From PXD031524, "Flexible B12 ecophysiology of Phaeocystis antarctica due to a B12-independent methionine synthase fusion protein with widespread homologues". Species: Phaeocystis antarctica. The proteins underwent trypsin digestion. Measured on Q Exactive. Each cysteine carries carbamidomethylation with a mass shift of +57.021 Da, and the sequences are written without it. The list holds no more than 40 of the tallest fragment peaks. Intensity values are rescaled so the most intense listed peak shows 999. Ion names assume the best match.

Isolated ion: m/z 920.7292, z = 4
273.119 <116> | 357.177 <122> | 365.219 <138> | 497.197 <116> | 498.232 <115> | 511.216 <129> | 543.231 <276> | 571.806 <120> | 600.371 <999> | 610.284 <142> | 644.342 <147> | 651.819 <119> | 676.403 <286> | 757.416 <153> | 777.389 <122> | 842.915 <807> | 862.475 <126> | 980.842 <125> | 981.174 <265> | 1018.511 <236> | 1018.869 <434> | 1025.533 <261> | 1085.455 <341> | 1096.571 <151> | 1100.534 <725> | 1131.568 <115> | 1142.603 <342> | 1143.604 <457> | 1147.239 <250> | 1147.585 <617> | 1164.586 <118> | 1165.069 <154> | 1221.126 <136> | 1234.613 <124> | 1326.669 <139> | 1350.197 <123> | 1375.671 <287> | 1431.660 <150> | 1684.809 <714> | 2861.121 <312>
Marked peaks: [(600.371, "y6"), (1142.603, "y11"), (571.806, "y11^2"), (651.819, "y12^2"), (1684.809, "y16"), (842.915, "y16^2"), (1100.534, "y21^2"), (1164.586, "y22^2"), (1221.126, "y23^2"), (980.842, "y28^3"), (357.177, "b3"), (511.216, "b5-17"), (610.284, "b6-17"), (981.174, "y28^3+i"), (1143.604, "y11+i")]
Candidate: LQDNGVLLEGSLLKPSMTVPGVECPDKSDPATIAK
Assignment confidence: fairly high
Alternatives: n/a
Mods: only the fixed ones; Precursor mass error: +0.8 ppm; Explained intensity: 50%; Backbone bonds with an ion: 9 of 34; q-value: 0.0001; Protein match: Fructose-bisphosphate aldolase (PANT1444_LOCUS15377, A0A7S0EZV7); Position in protein: 221-255; Order not fixed by the main ion series: L1-D3, N4-L7, L8-L12, P15-V19, P20-E23, P25-D29, P30-K35